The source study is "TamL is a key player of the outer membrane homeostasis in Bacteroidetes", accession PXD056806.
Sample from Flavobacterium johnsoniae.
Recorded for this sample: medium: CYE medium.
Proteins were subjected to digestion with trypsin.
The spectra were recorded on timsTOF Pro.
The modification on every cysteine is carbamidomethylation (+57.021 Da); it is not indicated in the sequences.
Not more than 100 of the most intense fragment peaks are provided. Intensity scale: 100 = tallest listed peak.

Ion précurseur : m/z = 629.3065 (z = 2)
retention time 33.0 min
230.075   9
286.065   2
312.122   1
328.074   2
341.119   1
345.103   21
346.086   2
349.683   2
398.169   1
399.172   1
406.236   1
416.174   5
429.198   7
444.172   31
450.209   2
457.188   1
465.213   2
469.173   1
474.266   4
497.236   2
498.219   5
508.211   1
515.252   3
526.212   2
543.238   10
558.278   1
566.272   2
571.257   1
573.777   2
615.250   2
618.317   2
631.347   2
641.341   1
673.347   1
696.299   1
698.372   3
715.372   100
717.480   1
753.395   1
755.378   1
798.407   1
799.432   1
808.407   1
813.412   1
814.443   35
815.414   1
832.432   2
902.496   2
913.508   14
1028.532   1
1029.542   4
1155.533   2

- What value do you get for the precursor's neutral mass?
  Neutral mass: 1256.598 Da; formula: (m/z − 1.00728) × 2.

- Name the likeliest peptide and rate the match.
  NDDVVPGSGLER, 99%

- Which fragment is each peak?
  [(715.372, "y7"), (814.443, "y8"), (444.172, "b4"), (345.103, "b3"), (913.508, "y9"), (543.238, "b5"), (230.075, "b2"), (429.198, "int. DDVV"), (416.174, "a4"), (474.266, "y4"), (526.212, "b5-NH3"), (618.317, "y6"), (328.074, "b3-NH3"), (1028.532, "y10")]